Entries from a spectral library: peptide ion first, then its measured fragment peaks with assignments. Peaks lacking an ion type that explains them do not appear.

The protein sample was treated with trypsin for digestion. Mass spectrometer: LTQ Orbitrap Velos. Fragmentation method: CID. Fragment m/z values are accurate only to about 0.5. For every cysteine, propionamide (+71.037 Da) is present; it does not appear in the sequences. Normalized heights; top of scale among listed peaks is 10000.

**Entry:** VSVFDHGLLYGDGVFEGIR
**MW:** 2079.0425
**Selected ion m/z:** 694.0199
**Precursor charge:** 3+
M/Z | Abundance | assignment
:-: | :-: | :-:
345.27 | 797 | y3+
474.29 | 1437 | y4+
530.31 | 483 | b5-H2O+
556.74 | 1527 | y10++
566.22 | 1002 | b10++
613.47 | 891 | y11++
621.40 | 10000 | y5+
622.41 | 2087 | y5+ isotope
652.48 | 1917 | b12++
680.76 | 1686 | b13++
720.47 | 1455 | y6+
721.54 | 2073 | b14-H2O++
730.53 | 4272 | b14++
759.55 | 468 | y7-H2O+
777.53 | 1978 | y7+
778.56 | 514 | y7+ isotope
804.09 | 1790 | b15++
855.49 | 1150 | b8+
856.59 | 472 | b8+ isotope
868.71 | 2175 | b16++
892.47 | 1228 | y8+
893.42 | 477 | y8+ isotope
897.11 | 867 | b17++
898.26 | 1548 | y16++
938.72 | 545 | y17-H2O++
947.78 | 1879 | y17++
949.52 | 3044 | y9+
950.62 | 977 | y9+ isotope
953.66 | 1633 | b18++
968.58 | 2842 | b9+
969.54 | 1107 | b9+ isotope
991.30 | 750 | y18++
1112.66 | 666 | y10+
1131.63 | 837 | b10+
1132.72 | 510 | b10+ isotope
1360.69 | 667 | b13+
Certainty: 0.99

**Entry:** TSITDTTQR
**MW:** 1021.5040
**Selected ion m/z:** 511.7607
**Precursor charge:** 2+
M/Z | Abundance | assignment
:-: | :-: | :-:
175.09 | 327 | y1+
189.02 | 791 | b2+
284.15 | 2446 | b3-H2O+
303.16 | 272 | y2+
385.19 | 1111 | b4-H2O+
403.19 | 2123 | b4+
404.20 | 1248 | y3+
405.23 | 293 | y3+ isotope
417.84 | 4363 | y7++
502.94 | 10000 | precursor-H2O++
505.29 | 789 | y4+
619.37 | 322 | b6+
620.32 | 5513 | y5+
621.27 | 1775 | y5+ isotope
721.38 | 8252 | y6+
722.39 | 3064 | y6+ isotope
834.47 | 2050 | y7+
835.45 | 1002 | y7+ isotope
Certainty: 0.99

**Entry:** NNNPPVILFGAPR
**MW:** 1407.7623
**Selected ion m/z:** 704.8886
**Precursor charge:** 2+
M/Z | Abundance | assignment
:-: | :-: | :-:
229.05 | 850 | b2+
272.10 | 424 | y2+
326.11 | 822 | b3-NH3+
343.17 | 932 | b3+ or y3+
400.24 | 995 | y4+
412.23 | 381 | a4+
533.96 | 7031 | y10++
547.35 | 1161 | y5+
591.08 | 2612 | y11++
619.36 | 527 | b6-NH3+
636.42 | 492 | b6+
660.39 | 2179 | y6+
661.35 | 472 | y6+ isotope
732.50 | 526 | b7-NH3+
749.45 | 823 | b7+
773.57 | 1613 | y7+
774.57 | 481 | y7+ isotope
845.53 | 476 | b8-NH3+
862.60 | 447 | b8+
969.64 | 2034 | y9+
970.70 | 676 | y9+ isotope
992.55 | 547 | b9-NH3+
1009.45 | 446 | b9+
1066.72 | 10000 | y10+
1067.68 | 3687 | y10+ isotope
1180.77 | 1204 | y11+
1181.75 | 717 | y11+ isotope
Certainty: 0.99